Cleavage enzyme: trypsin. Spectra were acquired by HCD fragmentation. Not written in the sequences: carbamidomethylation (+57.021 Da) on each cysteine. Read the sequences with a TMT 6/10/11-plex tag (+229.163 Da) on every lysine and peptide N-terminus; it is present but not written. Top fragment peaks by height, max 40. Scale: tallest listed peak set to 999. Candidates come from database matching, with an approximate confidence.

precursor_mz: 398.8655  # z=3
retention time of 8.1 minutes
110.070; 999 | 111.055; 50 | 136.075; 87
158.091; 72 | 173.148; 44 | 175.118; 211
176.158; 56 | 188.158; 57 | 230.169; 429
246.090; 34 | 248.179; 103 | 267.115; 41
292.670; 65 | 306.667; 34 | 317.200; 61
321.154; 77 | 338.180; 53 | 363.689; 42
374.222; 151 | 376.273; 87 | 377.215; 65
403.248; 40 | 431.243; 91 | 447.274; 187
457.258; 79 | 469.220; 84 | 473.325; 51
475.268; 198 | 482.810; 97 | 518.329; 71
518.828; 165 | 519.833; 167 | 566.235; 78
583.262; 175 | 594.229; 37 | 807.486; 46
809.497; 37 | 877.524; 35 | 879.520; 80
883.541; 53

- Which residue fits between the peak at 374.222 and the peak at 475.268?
  The difference is 101.046, which corresponds to threonine (T), residue mass 101.048.

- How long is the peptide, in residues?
  The peptide has 8 residues.

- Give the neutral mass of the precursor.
  By the relation M = (m/z − 1.00728) × 3, M is 1193.575 Da.

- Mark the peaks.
  y1 +R = 175.118 | y2 +Y = 338.180 | y3 +M = 469.220 | y4 +N = 583.262 | b1 +S = 317.200 | b2 +G = 374.222 | b3 +T = 475.268 | b4^2 +H = 306.667 | b5^2 +N = 363.689 | y1-NH3 = 158.091 | y2-NH3 = 321.154 | y4-NH3 = 566.235 | b3-H2O = 457.258 | a3 = 447.274 | int(NM) = 246.090 | imm H = 110.070 | imm Y = 136.075 | whole tag = 230.169

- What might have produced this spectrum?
  SGTHNMYR (99%)